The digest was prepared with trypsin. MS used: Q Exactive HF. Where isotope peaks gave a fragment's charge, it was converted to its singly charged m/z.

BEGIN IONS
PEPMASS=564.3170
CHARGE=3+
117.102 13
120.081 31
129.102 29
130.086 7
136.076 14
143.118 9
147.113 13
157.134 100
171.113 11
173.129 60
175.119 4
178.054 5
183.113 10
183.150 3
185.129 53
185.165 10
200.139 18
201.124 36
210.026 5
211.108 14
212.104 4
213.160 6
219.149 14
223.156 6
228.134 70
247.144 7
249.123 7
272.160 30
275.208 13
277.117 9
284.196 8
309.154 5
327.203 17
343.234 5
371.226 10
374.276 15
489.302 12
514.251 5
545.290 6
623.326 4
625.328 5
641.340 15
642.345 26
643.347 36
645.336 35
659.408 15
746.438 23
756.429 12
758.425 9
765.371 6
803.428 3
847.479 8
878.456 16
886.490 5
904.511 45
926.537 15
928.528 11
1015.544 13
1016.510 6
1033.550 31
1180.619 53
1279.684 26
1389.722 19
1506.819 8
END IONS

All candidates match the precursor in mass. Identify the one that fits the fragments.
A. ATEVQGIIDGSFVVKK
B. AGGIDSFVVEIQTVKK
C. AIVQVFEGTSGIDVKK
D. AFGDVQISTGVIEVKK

Select C (AIVQVFEGTSGIDVKK). A count of matched b and y ions gives 3 for A, 3 for B, 14 for C and 3 for D.

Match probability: 99%
What each peak is: 120.08 (imm F); 129.10 (y1-18); 130.09 (y1-17); 143.12 (internal GI-28); 147.11 (y1); 157.13 (a2); 171.11 (internal GI); 185.13 (b2); 185.17 (internal IV-28); 200.14 (internal VQ-28); 213.16 (internal IV); 219.15 (internal VF-28); 228.13 (internal VQ); 247.14 (internal VF); 249.12 (internal FE-28); 275.21 (y2); 277.12 (internal FE); 284.20 (b3); 327.20 (internal VQV); 374.28 (y3); 489.30 (y4); 659.41 (y6); 746.44 (y7); 847.48 (y8); 886.49 (y9-18); 904.51 (y9); 1015.54 (y10-18); 1033.55 (y10); 1180.62 (y11); 1279.68 (y12); 1389.72 (y13-18); 1506.82 (y14)